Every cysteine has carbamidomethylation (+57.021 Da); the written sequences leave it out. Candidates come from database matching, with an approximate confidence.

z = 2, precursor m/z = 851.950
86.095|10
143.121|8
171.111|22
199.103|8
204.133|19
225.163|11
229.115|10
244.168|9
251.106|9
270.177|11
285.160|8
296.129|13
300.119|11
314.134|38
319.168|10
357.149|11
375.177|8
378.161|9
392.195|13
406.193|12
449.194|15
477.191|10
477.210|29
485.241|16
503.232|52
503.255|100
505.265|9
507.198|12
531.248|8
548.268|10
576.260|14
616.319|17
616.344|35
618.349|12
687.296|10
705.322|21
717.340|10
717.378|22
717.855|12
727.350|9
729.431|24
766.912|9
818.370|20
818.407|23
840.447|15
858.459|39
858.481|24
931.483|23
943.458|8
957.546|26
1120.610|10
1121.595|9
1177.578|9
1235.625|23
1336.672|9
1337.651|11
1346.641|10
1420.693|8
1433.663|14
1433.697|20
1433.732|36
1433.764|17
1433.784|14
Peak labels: 204.133 = y2, 406.193 = y4, 503.255 = y5, 616.319 = y6, 858.459 = y8, 1120.610 = y10, 1235.625 = y11, 1336.672 = y12, 1433.732 = y13, 171.111 = b2, 270.177 = b3, 485.241 = y5-H2O, 840.447 = y8-H2O, 300.119 = PSD internal, 314.134 = PTD internal, 505.265 = YVEI internal, 86.095 = immonium L/I
Leading candidate: GLVPTDYVEILPSDGK (prob. 99%)
Share of listed intensity explained: 37%; Protein match: Sorting nexin-9 (SNX9, Q9Y5X1); Neutral mass: 1701.885 Da; Order taken from the database: G1-L2, Y7-V8, E9-I10, S13-D14, G15-K16

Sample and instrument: The sample under study is from Homo sapiens. The proteins had been digested by trypsin. Instrument | TripleTOF 5600.